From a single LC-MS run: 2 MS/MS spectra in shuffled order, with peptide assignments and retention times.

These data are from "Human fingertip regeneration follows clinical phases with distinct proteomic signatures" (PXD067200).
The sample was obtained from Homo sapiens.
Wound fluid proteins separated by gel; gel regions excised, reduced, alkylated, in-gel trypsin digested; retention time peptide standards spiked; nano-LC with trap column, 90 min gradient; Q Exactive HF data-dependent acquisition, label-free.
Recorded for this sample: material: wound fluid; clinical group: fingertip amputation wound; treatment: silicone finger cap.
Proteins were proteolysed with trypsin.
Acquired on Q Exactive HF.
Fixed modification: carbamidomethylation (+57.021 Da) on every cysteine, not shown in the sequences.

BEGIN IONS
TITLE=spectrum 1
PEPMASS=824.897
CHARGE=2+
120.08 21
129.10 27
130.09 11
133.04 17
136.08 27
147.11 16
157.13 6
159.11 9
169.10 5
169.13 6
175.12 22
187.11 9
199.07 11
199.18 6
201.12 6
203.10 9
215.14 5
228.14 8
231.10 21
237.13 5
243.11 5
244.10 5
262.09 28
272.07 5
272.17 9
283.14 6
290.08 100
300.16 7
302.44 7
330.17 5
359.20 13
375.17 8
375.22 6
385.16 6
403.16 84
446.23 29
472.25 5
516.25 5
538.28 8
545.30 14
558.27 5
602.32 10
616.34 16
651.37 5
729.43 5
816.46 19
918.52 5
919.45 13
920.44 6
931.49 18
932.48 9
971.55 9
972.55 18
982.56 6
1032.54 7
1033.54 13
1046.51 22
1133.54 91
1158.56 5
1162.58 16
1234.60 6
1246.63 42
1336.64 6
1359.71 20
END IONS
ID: CELLSDDSLAVSSPR (prob. 99%)
Fragment annotation:
ion	m/z
y1	175.12
y2	272.17
y3	359.20
y4	446.23
y5	545.30
y6	616.34
y7	729.43
y8	816.46
y10	1046.51
y11	1133.54
y12	1246.63
y13	1359.71
b2	290.08
b3	403.16
b4	516.25
y11-H2O(2+)	558.27
b2-H2O	272.07
b3-H2O	385.16
a1	133.04
a2	262.09
a3	375.17
internal-VS-CO	159.11
internal-VS-H2O	169.10
internal-VS	187.11
internal-LS	201.12
Elution time: 69.2 minutes

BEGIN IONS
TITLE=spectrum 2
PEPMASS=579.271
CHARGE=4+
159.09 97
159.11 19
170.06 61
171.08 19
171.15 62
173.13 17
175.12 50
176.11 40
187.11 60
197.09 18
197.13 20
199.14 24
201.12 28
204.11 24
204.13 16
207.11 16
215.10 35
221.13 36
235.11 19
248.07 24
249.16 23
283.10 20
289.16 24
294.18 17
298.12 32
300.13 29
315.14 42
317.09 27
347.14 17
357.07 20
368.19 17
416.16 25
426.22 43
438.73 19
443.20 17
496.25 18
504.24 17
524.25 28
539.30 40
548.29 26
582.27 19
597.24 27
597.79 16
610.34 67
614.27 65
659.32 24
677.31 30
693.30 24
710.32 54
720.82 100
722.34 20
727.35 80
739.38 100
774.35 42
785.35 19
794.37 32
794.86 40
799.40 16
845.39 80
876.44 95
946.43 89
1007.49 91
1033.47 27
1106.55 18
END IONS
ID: WQQGNIFSCSVMHEALHNR (prob. 99%)
Fragment annotation:
ion	m/z
y1	175.12
y2	289.16
y3	426.22
y4	539.30
y5	610.34
y6	739.38
y7	876.44
y7(2+)	438.73
y8	1007.49
y8(2+)	504.24
y9	1106.55
y11(2+)	677.31
y12(2+)	720.82
y13(2+)	794.37
b2	315.14
b3	443.20
b5	614.27
b6	727.35
y13-H2O(2+)	785.35
b2-NH3	298.12
b5-NH3	597.24
b6-NH3	710.32
internal-SV-CO	159.11
internal-SV	187.11
internal-FS-CO	207.11
internal-FS	235.11
internal-SC	248.07
internal-QGN	300.13
internal-CSV	347.14
imm W	159.09
Elution time: 67.1 minutes